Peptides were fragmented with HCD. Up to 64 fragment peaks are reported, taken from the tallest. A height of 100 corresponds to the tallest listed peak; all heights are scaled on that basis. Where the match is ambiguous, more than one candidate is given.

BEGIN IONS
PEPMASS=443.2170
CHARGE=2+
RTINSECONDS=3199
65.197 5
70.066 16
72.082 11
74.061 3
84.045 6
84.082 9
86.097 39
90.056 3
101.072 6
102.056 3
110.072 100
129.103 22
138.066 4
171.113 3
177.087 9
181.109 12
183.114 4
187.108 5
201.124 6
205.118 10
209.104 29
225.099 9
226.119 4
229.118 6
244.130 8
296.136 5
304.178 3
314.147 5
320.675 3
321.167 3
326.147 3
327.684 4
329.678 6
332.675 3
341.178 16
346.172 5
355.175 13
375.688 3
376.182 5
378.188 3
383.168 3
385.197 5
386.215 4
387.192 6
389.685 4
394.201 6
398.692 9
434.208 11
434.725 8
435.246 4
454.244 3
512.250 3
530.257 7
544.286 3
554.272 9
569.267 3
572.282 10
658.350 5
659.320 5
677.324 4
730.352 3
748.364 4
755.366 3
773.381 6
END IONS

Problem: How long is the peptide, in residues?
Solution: The peptide is 8 residues long.

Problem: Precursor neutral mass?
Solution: Subtract 1.00728 from the m/z and multiply the result by 2: 884.419 Da.

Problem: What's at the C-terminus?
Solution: Alanine, i.e. A.

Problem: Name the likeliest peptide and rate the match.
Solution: {"HALYSHSA": 0.99}

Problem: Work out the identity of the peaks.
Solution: y1 at 90.06, y2 at 177.09, y3 at 314.15, y6 at 677.32, y7 at 748.36, b2 at 209.10, b5 at 572.28, b6^2 at 355.18, b7^2 at 398.69, y3-H2O at 296.14, y4-H2O at 383.17, y6-H2O at 659.32, y7-H2O at 730.35, b3-H2O at 304.18, b5-H2O at 554.27, b6-H2O^2 at 346.17, b7-H2O^2 at 389.69, a2 at 181.11, a5 at 544.29, p-H2O^2 at 434.21, int SH at 225.10, immonium L/I at 86.10, immonium H at 110.07

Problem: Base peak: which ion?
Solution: Assignment for m/z 110.072: immonium H, i.e. the immonium ion of histidine.

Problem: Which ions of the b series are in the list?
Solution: b2, b5, b6 and b7.

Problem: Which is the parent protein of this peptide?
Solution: Ubiquitin carboxyl-terminal hydrolase 34 (USP34, Q70CQ2), residues 975 to 982.

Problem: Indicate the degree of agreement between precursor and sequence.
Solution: Using the theoretical m/z of 443.2143, one obtains an error of +6.1 ppm.